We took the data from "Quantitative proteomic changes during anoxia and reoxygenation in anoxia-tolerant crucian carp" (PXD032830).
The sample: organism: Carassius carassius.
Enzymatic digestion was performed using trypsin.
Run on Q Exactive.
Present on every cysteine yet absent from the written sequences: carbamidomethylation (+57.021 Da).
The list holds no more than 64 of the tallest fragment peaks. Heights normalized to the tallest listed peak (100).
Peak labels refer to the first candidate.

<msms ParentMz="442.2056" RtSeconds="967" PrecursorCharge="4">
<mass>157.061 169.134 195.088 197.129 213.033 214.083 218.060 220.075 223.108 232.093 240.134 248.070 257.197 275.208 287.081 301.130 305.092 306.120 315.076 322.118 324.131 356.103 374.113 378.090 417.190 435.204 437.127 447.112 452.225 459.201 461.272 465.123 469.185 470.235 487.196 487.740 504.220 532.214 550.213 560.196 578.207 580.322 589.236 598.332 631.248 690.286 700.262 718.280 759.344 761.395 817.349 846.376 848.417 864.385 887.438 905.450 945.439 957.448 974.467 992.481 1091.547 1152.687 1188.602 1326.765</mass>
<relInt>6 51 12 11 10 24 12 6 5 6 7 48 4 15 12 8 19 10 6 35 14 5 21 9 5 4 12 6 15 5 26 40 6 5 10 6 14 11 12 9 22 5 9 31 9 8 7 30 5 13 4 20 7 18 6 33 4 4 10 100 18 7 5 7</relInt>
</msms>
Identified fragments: int PV-CO at 169.134 | int HG at 195.088 | int PV at 197.129 | int SGS-H2O at 214.083 | int CG at 218.060 | a2 at 220.075 | int SGS at 232.093 | b2 at 248.070 | y2-H2O at 257.197 | y2 at 275.208 | b3-H2O at 287.081 | int YH at 301.130 | b3 at 305.092 | int HGE-H2O at 306.120 | int HGE at 324.131 | int CGC at 378.090 | a4 at 437.127 | b4-H2O at 447.112 | int HGEK at 452.225 | y4 at 461.272 | b4 at 465.123 | int YHGE at 487.196 | y9-H2O++ at 487.740 | a5 at 550.213 | b5-H2O at 560.196 | b5 at 578.207 | y5-H2O at 580.322 | y5 at 598.332 | y6 at 761.395 | y8-H2O at 887.438 | y8 at 905.450 | y9-H2O at 974.467 | y9 at 992.481 | y10 at 1091.547 | y11 at 1188.602
Sequences that fit:
  SCGCLPVSGSYHGEKK: 0.99
Mods: only the fixed ones | Chemical formula: C73H116N22O25S2 | Monoisotopic mass: 1764.7923 Da | Error: +0.5 ppm | Observed mass: 1764.793 Da